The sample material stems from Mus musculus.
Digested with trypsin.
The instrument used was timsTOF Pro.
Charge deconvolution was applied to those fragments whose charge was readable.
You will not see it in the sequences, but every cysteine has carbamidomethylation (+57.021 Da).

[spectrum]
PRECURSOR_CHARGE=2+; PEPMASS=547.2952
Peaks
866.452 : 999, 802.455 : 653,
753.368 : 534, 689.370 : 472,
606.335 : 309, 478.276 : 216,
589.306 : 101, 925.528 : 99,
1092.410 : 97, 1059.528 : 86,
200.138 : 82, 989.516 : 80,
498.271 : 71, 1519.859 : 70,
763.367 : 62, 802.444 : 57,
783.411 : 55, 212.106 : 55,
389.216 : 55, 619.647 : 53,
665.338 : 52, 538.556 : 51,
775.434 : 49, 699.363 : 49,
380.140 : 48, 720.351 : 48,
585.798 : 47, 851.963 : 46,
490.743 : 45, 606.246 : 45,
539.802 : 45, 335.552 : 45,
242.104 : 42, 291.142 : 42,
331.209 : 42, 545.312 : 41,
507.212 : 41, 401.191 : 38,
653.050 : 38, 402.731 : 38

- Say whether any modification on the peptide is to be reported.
  Yes. To report: oxidation on M4.

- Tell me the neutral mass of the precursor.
  In daltons, 1092.576, from (m/z − 1.00728) × 2.

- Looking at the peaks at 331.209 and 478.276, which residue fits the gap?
  Gap of 147.067 observed, consistent with residue mass 147.068 for phenylalanine (F).

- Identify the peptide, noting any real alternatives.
  NIIM[+15.9949]QFGVR
Estimated probability: 99%
Lower-ranked matches: none close

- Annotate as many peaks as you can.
  a2 (200.138); y3 (331.209); y4 (478.276); y5-NH3 (589.306); y5 (606.335); y6-CH4SO (689.370); y6 (753.368); y7-CH4SO (802.455); y7 (866.452)

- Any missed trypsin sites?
  The peptide contains none.

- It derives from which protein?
  CCR4-NOT transcription complex subunit 1 (Cnot1, Q6ZQ08), residues 275 to 283.

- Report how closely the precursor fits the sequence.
  By calculation the m/z is 547.2948, which means an error of +0.8 ppm.

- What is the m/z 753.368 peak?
  Peak m/z 753.368 -> y6: the last 6 residues (MQFGVR), charge 1+.